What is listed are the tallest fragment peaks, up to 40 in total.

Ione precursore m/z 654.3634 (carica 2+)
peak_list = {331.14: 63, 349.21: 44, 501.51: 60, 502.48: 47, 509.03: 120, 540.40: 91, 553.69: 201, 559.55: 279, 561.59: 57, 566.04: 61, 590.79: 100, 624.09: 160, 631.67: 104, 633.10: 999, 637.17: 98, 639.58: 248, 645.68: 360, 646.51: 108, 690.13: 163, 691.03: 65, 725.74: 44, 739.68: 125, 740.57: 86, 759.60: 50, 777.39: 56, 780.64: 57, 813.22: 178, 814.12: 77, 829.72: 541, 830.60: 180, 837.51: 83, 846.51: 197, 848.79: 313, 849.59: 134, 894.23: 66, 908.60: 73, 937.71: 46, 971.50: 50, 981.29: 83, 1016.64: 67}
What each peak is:
759.60	y6
846.51	y7
1016.64	y9
509.03	y9++
559.55	y10++
349.21	b3
331.14	b3-H2O
645.68	precursor-H2O++
Likeliest peptide: [+43.0058]-FTGLSKEELLK - moderate
Observed mass: 1306.712 Da

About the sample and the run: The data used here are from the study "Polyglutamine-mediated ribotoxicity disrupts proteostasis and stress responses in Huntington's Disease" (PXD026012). Species in the dataset: Homo sapiens and Mus musculus. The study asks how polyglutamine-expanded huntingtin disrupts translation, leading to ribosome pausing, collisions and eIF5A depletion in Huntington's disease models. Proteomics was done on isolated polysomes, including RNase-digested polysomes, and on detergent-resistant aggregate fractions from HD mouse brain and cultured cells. Conditions of this sample: method: CID, ion trap MS/MS peak list (MaxQuant). Proteolytic enzyme: trypsin. Fragment tolerance: 0.5 m/z.